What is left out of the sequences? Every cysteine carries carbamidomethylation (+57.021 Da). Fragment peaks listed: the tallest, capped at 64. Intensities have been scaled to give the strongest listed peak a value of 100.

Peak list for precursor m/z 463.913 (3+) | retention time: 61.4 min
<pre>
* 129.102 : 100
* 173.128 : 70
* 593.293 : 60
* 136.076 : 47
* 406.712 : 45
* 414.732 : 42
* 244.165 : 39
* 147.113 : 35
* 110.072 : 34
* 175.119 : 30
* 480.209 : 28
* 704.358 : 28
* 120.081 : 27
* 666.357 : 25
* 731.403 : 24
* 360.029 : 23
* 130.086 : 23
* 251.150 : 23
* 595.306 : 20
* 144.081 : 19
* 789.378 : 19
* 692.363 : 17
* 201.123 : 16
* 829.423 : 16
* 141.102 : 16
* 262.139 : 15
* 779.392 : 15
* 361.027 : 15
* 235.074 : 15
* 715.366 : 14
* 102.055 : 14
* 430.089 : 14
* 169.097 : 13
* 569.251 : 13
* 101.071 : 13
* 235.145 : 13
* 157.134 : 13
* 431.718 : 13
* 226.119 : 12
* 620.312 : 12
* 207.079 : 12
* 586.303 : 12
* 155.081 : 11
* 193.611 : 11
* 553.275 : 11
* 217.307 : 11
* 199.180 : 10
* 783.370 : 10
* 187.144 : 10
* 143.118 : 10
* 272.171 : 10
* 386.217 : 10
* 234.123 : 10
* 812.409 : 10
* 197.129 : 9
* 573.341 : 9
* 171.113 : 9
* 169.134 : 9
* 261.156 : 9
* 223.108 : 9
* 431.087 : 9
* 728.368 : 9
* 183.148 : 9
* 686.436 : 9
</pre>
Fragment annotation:
175.119	y1 +R
704.358	y6
595.306	y10²⁺
201.123	b2 +TV
586.303	y10-H2O²⁺
173.128	a2
102.055	imm(E)
Candidates, best first:
#1 TVEDLKSEELAR: 0.90
Modifications: none
Backbone bonds with an ion: 3 of 11
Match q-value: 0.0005
Source protein: Protein Shroom2 (SHROOM2, Q13796)
Position in protein: 1310-1321
Observed mass: 1388.717 Da
Order taken from the database: T1-V2, E3-K6, S7-A11

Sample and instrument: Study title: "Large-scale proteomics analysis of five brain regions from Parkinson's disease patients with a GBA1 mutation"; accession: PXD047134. The sample is from Homo sapiens. The proteins underwent trypsin digestion. MS instrument: Q Exactive HF | fragmentation: HCD.